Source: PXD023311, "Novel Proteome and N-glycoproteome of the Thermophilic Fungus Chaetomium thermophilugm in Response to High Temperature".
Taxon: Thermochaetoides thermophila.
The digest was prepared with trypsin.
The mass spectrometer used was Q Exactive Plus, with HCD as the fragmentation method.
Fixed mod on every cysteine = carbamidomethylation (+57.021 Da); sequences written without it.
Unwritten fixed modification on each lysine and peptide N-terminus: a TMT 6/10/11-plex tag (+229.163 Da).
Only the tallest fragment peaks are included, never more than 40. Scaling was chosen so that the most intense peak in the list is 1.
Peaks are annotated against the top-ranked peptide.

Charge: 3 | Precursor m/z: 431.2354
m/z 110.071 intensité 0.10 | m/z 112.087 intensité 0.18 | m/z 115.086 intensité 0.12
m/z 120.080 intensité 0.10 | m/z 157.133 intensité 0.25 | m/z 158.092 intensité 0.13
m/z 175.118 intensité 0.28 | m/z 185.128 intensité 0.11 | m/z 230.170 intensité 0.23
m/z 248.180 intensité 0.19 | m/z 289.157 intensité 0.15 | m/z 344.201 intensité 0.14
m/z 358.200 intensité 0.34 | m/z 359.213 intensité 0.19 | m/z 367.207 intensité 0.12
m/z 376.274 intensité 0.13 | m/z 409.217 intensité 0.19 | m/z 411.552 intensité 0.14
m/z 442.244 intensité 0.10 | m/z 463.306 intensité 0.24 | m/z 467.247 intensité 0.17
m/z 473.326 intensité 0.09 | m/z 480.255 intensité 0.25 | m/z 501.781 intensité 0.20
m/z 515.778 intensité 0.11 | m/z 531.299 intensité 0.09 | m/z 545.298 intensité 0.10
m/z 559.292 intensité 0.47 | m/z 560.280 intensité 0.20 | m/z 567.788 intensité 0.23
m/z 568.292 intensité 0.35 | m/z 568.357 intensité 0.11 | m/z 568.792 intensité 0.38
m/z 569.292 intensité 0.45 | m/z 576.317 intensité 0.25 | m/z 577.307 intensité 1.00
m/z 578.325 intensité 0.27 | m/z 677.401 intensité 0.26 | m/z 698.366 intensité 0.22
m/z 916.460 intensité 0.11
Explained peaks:
175.118,y1 +R
409.217,y3 +FS
480.255,y4 +A
577.307,y5 +P
289.157,y5^2
367.207,y6^2 +R
467.247,y8^2 +AE
359.213,b1 +E
559.292,b3 +AE
358.200,b4^2 +R
442.244,b6^2 +PA
515.778,b7^2 +F
158.092,y1-17
560.280,y5-17
916.460,y8-17
698.366,b4-17
531.299,a3
112.087,immonium R-17
120.080,immonium F
230.170,intact tag
Candidates: {"EAERPAFSR": "99%"}
Mods: only the fixed ones
Calculated mass: 1290.6883 Da
Mass error: -3.1 ppm
Backbone bonds with an ion: 7 of 8
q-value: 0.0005
Source protein: UBA domain-containing protein (CTHT_0065230, G0SG67)
Precursor neutral mass: 1290.684 Da